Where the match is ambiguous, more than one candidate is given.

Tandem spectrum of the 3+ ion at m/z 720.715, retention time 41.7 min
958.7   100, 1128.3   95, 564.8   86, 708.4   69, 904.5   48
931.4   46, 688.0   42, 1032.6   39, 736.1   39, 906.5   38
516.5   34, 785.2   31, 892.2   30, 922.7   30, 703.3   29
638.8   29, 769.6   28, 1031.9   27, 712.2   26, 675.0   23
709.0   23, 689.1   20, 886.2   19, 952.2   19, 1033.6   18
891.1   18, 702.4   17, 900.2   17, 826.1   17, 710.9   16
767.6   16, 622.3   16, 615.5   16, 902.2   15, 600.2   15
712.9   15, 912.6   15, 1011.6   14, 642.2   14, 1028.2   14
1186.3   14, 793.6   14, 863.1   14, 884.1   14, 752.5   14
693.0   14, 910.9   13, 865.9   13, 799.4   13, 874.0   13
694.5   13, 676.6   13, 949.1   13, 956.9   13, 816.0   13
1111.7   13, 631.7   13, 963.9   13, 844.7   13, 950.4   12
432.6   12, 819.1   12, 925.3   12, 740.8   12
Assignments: {"1128.3": "y10", "564.8": "y10++", "931.4": "y17++", "688.0": "b13++", "1032.6": "b10", "736.1": "b7", "516.5": "b10++ or y9++", "785.2": "y7", "638.8": "b12++", "1033.6": "b10 isotope", "767.6": "b15++", "622.3": "b6", "600.2": "y11++", "712.9": "y13++", "884.1": "y8"}
Candidate: QAVPLINPQAPFVGTGMEYK
P(correct): 0.90
Other contenders: none
Chemical formula: C99H154N24O28S; Calculated monoisotopic mass: 2159.1085 Da; Bond coverage: 8 of 19; From protein: DNA-directed RNA polymerase subunit beta (rpoB, A0A2T5IJE2); Protein positions: 650-669; Organism: Trichococcus patagoniensis; Neutral mass: 2159.123 Da; Residues the ladder does not order: Q1-V3, P4-I6, P8-Q9, P11-F12, G14-T15, G16-K20

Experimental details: The analysed material came from Trichococcus patagoniensis. The sample: strain: DSM 18806T; material: cells; treatment: growth at 0 °C; extract: French press lysate, in-gel tryptic digest; fraction: gel slice b. The proteins were cleaved with trypsin. MS/MS on LTQ Orbitrap, fragmentation by CID. Fragments were measured at unit resolution, so match them within 0.5 m/z.